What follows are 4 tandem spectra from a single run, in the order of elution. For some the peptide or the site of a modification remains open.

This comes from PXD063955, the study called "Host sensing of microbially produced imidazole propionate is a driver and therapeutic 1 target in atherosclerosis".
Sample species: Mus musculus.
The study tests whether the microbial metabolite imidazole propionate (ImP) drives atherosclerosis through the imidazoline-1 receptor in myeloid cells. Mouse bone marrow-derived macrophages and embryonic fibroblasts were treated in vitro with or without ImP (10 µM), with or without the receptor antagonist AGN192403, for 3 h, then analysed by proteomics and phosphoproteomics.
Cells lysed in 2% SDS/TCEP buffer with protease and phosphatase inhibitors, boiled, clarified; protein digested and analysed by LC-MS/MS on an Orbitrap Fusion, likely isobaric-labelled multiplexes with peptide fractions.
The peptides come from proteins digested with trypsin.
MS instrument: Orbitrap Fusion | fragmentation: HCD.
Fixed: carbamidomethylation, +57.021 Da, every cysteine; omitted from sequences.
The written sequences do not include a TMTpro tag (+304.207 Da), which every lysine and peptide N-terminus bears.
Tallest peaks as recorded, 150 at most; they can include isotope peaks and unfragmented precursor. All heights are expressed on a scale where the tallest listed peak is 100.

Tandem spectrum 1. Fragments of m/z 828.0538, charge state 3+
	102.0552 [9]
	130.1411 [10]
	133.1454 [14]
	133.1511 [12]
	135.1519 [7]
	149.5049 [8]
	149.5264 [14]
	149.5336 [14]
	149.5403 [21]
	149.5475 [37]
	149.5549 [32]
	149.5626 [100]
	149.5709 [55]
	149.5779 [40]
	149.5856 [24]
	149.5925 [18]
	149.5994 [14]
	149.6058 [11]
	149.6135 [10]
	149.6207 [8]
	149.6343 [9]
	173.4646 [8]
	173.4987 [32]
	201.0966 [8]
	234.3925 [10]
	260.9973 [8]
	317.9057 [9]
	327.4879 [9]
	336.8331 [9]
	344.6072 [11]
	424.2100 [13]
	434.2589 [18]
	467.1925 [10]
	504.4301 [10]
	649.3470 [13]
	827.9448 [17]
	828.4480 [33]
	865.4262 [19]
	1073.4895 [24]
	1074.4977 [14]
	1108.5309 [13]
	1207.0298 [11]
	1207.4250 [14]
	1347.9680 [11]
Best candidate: EQSSEASETGVSENEENPVR (tentative, 60%)
Neutral mass: 2481.140 Da
Explained peaks: 102.0552 -> immonium E, 130.1411 -> tag reporter, 133.1454 -> tag reporter, 133.1511 -> tag reporter, 135.1519 -> tag reporter, 434.2589 -> b(1), 649.3470 -> b(3), 865.4262 -> b(5), 1073.4895 -> y(9), 1074.4977 -> y(9) 13C

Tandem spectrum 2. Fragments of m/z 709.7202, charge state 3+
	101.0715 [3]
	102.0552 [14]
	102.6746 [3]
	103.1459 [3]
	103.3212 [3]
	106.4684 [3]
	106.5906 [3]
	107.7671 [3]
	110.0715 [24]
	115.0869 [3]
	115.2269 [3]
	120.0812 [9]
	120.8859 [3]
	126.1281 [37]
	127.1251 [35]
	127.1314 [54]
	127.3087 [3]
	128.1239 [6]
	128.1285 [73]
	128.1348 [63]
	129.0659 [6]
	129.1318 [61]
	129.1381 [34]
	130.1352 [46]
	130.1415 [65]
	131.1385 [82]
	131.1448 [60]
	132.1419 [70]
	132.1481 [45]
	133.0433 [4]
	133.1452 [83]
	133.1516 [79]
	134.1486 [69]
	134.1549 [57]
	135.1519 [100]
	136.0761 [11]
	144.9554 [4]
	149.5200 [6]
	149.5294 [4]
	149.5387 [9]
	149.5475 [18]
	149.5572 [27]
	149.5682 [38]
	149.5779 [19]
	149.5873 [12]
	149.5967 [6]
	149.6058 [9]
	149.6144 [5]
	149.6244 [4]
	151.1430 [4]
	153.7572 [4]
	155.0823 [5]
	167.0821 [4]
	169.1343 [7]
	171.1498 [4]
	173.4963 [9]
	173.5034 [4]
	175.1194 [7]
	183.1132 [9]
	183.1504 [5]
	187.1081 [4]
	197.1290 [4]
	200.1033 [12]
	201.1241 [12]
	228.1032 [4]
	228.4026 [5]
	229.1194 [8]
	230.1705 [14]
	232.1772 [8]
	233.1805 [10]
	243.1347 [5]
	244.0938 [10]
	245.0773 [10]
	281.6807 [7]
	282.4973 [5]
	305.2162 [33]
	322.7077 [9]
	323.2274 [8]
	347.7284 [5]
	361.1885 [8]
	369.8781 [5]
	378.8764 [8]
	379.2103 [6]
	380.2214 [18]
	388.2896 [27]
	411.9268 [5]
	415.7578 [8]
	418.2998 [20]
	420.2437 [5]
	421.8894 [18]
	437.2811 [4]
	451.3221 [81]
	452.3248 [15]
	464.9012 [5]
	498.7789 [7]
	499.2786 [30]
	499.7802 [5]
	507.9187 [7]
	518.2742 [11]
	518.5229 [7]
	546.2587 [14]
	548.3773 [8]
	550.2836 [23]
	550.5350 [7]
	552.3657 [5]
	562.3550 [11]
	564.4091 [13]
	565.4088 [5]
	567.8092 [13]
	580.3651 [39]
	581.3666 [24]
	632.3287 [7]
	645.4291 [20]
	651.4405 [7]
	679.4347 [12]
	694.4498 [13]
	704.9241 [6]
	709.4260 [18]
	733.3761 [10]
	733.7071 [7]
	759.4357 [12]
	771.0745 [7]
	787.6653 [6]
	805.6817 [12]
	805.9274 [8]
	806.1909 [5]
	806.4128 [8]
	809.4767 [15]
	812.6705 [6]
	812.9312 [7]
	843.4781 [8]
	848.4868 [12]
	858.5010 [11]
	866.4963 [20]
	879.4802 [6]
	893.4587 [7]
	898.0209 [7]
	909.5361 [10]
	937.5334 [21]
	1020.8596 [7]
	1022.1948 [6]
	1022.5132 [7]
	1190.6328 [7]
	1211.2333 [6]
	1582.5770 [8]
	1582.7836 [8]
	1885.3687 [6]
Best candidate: IYLDGAPNKDVAQD (leaning, 75%)
Neutral mass: 2126.139 Da
Explained peaks: 101.0715 -> immonium Q, 126.1281 -> tag reporter, 127.1251 -> tag reporter, 127.1314 -> tag reporter, 128.1239 -> tag reporter, 128.1285 -> tag reporter, 128.1348 -> tag reporter, 129.1318 -> tag reporter, 129.1381 -> tag reporter, 130.1352 -> tag reporter, 130.1415 -> tag reporter, 131.1385 -> tag reporter, 131.1448 -> tag reporter, 132.1419 -> tag reporter, 132.1481 -> tag reporter, 133.1452 -> tag reporter, 133.1516 -> tag reporter, 134.1486 -> tag reporter, 134.1549 -> tag reporter, 135.1519 -> tag reporter, 136.0761 -> immonium Y, 244.0938 -> y(2)-18, 245.0773 -> y(2)-17, 305.2162 -> whole tag, 418.2998 -> b(1), 694.4498 -> b(3), 809.4767 -> b(4), 848.4868 -> b(10)(2+), 866.4963 -> b(5), 898.0209 -> b(11)(2+), 909.5361 -> a(6), 937.5334 -> b(6), 1190.6328 -> y(8)

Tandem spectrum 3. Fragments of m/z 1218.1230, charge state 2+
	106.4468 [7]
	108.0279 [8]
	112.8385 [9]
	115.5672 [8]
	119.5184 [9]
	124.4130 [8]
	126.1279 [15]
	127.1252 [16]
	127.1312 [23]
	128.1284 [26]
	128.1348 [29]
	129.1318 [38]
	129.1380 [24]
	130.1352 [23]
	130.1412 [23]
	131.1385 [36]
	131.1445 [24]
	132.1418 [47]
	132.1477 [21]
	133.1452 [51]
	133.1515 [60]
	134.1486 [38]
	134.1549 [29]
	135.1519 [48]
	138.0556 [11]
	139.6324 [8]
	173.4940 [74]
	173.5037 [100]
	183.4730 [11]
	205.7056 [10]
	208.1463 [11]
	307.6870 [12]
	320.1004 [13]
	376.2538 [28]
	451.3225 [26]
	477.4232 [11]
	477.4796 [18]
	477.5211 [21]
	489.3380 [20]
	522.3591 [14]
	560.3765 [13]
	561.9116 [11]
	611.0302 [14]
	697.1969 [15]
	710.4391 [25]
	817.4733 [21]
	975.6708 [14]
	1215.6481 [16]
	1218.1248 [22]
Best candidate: ALAQEWGCPFMETSAK with an M+1 precursor (leaning, 75%) or ALAEEWGCPFMETSAK (doubtful, 10%)
Different peptides fit this precursor.
Neutral mass: 2434.231 Da (M+1 peak)
Explained peaks for the leading candidate: 126.1279 -> tag reporter, 127.1252 -> tag reporter, 127.1312 -> tag reporter, 128.1284 -> tag reporter, 128.1348 -> tag reporter, 129.1318 -> tag reporter, 129.1380 -> tag reporter, 130.1352 -> tag reporter, 130.1412 -> tag reporter, 131.1385 -> tag reporter, 131.1445 -> tag reporter, 132.1418 -> tag reporter, 132.1477 -> tag reporter, 133.1452 -> tag reporter, 133.1515 -> tag reporter, 134.1486 -> tag reporter, 134.1549 -> tag reporter, 135.1519 -> tag reporter, 376.2538 -> b(1), 451.3225 -> y(1), 489.3380 -> b(2), 522.3591 -> y(2), 560.3765 -> b(3), 710.4391 -> y(4), 817.4733 -> b(5)

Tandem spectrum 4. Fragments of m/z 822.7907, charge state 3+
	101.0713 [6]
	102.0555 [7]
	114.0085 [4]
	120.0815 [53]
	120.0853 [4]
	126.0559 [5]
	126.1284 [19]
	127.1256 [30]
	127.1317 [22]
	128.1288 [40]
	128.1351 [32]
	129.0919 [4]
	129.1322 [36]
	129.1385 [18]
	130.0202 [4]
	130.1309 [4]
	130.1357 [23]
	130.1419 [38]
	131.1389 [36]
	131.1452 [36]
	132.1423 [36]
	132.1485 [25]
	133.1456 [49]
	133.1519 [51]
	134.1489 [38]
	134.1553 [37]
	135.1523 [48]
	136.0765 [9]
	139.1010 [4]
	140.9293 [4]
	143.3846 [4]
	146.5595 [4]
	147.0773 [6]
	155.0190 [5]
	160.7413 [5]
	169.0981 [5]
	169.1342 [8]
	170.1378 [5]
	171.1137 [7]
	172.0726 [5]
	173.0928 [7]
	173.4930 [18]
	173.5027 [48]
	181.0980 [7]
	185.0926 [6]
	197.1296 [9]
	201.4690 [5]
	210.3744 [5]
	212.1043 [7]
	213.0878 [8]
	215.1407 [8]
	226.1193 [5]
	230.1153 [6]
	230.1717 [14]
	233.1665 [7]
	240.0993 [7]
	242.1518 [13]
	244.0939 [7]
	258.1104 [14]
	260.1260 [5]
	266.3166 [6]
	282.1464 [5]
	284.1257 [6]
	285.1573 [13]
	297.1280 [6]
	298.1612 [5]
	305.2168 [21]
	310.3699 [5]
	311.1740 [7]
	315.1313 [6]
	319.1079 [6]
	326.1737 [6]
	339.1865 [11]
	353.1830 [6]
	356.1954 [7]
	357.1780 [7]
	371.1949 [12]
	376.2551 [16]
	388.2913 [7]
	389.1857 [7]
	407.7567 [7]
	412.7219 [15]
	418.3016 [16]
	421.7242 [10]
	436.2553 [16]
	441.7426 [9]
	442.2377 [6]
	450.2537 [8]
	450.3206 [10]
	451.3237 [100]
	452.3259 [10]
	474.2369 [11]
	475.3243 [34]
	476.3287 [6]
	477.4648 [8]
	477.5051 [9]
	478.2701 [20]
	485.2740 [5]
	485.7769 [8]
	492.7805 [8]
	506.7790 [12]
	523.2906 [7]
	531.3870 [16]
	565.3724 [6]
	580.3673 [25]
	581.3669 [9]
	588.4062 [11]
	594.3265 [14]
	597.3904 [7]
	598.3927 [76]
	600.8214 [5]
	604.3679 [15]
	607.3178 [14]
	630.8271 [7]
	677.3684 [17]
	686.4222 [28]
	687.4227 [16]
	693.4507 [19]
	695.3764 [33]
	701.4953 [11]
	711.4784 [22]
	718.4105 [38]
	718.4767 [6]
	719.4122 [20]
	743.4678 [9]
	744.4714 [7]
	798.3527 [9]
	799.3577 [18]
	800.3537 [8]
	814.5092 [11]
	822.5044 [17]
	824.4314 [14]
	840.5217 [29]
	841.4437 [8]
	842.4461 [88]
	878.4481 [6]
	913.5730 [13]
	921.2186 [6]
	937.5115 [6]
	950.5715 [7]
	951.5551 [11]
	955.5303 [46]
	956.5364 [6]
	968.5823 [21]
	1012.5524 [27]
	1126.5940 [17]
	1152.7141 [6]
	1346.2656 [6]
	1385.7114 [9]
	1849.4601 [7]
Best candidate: MSATFIGNSTAIQELFK (fairly confident, 90%) or MASTFIGNSTAIQELFK (doubtful, 5%)
Different peptides fit this precursor.
Elemental formula: C99[13C]14H182N22[15N]4O32S | Neutral mass: 2465.350 Da
Explained peaks for the leading candidate: 101.0713 -> immonium Q, 102.0555 -> immonium E, 120.0815 -> immonium F, 126.1284 -> tag reporter, 127.1256 -> tag reporter, 127.1317 -> tag reporter, 128.1288 -> tag reporter, 128.1351 -> tag reporter, 129.1322 -> tag reporter, 129.1385 -> tag reporter, 130.1309 -> tag reporter, 130.1357 -> tag reporter, 130.1419 -> tag reporter, 131.1389 -> tag reporter, 131.1452 -> tag reporter, 132.1423 -> tag reporter, 132.1485 -> tag reporter, 133.1456 -> tag reporter, 133.1519 -> tag reporter, 134.1489 -> tag reporter, 134.1553 -> tag reporter, 135.1523 -> tag reporter, 171.1137 -> IG internal, 172.0726 -> GN internal, 173.0928 -> AT internal, 230.1153 -> QE-28 internal, 240.0993 -> QE-18 internal, 242.1518 -> IQ internal, 258.1104 -> QE internal, 260.1260 -> SAT internal, 285.1573 -> IGN internal, 305.2168 -> whole tag, 353.1830 -> IQE-18 internal, 371.1949 -> IQE internal, 436.2553 -> b(1), 451.3237 -> y(1), 452.3259 -> y(1) 13C, 523.2906 -> b(2), 594.3265 -> b(3), 598.3927 -> y(2), 677.3684 -> b(4)-18, 695.3764 -> b(4), 711.4784 -> y(3), 822.5044 -> y(4)-18, 824.4314 -> b(5)-18, 840.5217 -> y(4), 842.4461 -> b(5), 937.5115 -> b(6)-18, 950.5715 -> y(5)-18, 951.5551 -> y(5)-17, 955.5303 -> b(6), 956.5364 -> b(6) 13C, 968.5823 -> y(5), 1012.5524 -> b(7), 1126.5940 -> b(8), 1385.7114 -> b(11)